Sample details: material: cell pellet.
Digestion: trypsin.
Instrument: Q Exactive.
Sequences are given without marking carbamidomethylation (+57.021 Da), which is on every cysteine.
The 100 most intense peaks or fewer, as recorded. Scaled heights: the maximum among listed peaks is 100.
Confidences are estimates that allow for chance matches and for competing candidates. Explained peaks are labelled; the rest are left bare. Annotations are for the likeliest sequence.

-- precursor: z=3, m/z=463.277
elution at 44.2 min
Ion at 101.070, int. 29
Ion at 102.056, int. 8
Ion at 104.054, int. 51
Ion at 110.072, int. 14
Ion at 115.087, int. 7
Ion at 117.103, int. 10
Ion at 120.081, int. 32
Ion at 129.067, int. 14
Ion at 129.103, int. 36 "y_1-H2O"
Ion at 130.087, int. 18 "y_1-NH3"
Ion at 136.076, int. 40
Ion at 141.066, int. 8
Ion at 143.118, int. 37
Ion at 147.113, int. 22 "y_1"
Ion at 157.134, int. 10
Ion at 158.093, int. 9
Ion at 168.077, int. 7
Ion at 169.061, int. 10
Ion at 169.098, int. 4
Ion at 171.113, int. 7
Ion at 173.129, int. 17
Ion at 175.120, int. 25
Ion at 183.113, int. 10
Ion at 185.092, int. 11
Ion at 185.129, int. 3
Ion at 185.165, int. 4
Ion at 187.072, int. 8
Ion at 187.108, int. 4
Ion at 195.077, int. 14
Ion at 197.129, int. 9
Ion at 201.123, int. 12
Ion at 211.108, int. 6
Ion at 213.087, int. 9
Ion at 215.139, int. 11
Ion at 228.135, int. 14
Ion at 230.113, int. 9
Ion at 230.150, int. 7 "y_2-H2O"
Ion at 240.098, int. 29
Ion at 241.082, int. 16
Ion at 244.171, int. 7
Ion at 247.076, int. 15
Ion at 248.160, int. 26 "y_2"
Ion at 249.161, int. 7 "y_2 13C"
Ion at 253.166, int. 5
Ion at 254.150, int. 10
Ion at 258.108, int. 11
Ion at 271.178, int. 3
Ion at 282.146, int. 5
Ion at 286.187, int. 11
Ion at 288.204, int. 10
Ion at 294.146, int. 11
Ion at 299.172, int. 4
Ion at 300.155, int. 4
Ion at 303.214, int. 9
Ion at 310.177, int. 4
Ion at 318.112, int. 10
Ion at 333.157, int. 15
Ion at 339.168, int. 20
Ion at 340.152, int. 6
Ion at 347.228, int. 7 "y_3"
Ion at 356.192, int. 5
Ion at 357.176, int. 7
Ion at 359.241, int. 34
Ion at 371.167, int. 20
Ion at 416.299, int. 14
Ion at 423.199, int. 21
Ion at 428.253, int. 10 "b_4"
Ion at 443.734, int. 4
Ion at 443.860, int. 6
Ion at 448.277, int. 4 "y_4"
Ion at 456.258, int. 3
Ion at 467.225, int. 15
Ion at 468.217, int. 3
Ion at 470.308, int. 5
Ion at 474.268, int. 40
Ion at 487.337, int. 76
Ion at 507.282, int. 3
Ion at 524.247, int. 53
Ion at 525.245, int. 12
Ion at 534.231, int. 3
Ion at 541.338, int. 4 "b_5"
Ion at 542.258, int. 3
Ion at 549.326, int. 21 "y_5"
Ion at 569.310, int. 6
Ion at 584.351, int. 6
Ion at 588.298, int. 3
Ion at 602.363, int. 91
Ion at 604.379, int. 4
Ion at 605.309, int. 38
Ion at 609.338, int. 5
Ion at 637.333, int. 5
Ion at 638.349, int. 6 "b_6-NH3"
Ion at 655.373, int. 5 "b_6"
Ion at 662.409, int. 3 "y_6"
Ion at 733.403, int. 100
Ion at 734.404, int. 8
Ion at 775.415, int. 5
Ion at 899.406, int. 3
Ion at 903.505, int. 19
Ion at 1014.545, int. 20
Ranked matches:
* KLADLNALTTVTK: 90%
Molecular formula: C61H110N16O20
Share of listed intensity explained: 12%
Bond coverage: 9 of 12
Order taken from the database: K1-D4
Probably mixed in: QEVQGIMDALRK (3+, m/z 463.25): 258.11 [b_2] | 303.21 [y_2] | 357.18 [b_3] | 416.30 [y_3] | 487.34 [y_4] | 542.26 [b_5] | 602.36 [y_5] | 733.40 [y_6] | 903.51 [y_8]